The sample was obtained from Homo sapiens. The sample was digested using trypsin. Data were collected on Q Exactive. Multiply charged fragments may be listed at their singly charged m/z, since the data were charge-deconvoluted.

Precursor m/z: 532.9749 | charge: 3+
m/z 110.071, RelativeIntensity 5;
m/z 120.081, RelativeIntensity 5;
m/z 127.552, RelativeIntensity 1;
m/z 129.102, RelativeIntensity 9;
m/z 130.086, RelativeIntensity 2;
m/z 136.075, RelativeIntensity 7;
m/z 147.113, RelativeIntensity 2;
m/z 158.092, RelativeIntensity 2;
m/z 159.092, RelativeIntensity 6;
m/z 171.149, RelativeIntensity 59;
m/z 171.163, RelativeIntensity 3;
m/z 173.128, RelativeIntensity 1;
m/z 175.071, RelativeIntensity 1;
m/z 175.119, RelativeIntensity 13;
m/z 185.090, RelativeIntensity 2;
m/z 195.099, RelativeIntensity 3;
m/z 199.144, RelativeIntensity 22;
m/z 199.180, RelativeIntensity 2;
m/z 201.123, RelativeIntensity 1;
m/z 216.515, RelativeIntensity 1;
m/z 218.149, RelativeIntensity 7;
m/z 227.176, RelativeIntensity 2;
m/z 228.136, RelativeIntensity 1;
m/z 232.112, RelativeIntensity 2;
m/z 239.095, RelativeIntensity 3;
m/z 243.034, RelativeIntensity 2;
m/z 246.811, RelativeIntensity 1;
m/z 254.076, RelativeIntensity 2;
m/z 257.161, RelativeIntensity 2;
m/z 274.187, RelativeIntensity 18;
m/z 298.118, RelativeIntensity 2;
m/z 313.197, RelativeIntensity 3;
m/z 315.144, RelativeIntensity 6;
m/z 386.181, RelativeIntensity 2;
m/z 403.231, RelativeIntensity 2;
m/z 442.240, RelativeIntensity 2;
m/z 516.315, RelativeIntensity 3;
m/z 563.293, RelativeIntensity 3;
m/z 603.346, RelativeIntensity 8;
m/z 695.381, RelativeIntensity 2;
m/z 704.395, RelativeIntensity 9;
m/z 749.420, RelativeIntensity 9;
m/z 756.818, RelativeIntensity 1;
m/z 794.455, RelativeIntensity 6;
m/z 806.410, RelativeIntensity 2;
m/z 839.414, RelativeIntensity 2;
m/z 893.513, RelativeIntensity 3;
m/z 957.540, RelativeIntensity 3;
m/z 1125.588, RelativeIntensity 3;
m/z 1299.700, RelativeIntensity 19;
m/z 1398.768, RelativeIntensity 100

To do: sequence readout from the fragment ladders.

For the precursor at m/z 532.9749 in charge state 3+, the neutral mass is 1595.903 Da.

y ions, from the C-terminus, starting at water plus a proton (19.018):
y1 175.119: +156.101 = R
y2 274.187: +99.068 = V
y3 403.231: +129.044 = E
y4 516.315: +113.084 = L/I
y5 603.346: +87.031 = S
y6 704.395: +101.049 = T
y? 957.540: +253.145 = tentatively P + R, order unknown
y? 1299.700: +342.160 = unidentified residues
y? 1398.768: +99.068 = V
What remains between the final y ion and the whole peptide (MH+)? 198.14 = possibly V + V

b ions in order from the N-terminus, measured from a proton (1.007):
b2 199.144: +198.137 = possibly V + V
b? 794.455: +595.311 = unidentified residues
b? 893.513: +99.058 = V

Given the precursor mass, the b ion at 794.455 and the y ion at 957.540 break bonds that are 154.08 apart: tentatively G + P, order unknown

Combined: <gap 198.137>V<gap 342.160><gap 154.08>VTSLEVR. These steps give only the mass of each gap. Each L may be isoleucine.

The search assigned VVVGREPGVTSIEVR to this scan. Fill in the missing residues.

VV accounts for the 198.137 gap (calc. 198.137).
GRE accounts for the 342.160 gap (calc. 342.165).
PG accounts for the 154.08 gap (calc. 154.074).
Peptide mass: 1595.900 Da (calculated).

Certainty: 99%
Fragment annotation:
* 158.092 = y1-NH3
* 171.149 = a2
* 173.128 = internal VT-CO
* 175.119 = y1
* 199.144 = b2
* 201.123 = internal VT
* 257.161 = y2-NH3
* 274.187 = y2
* 313.197 = internal VGR
* 403.231 = y3
* 442.240 = internal VGRE
* 516.315 = y4
* 603.346 = y5
* 704.395 = y6
* 749.420 = y14++
* 794.455 = b8
* 893.513 = b9
* 957.540 = y9
* 1299.700 = y12
* 1398.768 = y13